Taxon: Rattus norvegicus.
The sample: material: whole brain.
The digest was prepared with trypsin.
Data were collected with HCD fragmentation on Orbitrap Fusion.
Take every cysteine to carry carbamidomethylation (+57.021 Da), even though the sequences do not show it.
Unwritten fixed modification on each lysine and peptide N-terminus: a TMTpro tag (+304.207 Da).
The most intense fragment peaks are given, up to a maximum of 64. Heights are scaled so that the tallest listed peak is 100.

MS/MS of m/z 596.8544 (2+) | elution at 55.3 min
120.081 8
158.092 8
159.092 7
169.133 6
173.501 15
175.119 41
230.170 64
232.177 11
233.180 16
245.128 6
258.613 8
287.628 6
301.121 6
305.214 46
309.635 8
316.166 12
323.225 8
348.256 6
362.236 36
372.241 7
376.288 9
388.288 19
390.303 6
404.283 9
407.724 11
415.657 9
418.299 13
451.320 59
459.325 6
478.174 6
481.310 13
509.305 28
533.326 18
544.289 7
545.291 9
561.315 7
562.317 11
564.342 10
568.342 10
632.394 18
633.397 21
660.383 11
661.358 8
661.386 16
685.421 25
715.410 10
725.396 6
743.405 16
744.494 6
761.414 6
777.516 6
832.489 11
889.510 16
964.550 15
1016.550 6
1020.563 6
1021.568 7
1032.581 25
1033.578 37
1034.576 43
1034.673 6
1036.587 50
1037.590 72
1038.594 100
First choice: VEVPFAAR (confidence 90%)
Chemical formula: C49[13C]7H90N12[15N]2O14; Monoisotopic mass: 1191.6936 Da; Matched intensity: 16%; Residues whose order the peaks leave open: P4-A7
Fragment annotation: 120.081 = imm. F, 158.092 = y1-NH3, 175.119 = y1, 305.214 = whole tag, 376.288 = a1, 404.283 = b1, 533.326 = b2, 544.289 = y5-NH3, 561.315 = y5, 632.394 = b3, 660.383 = y6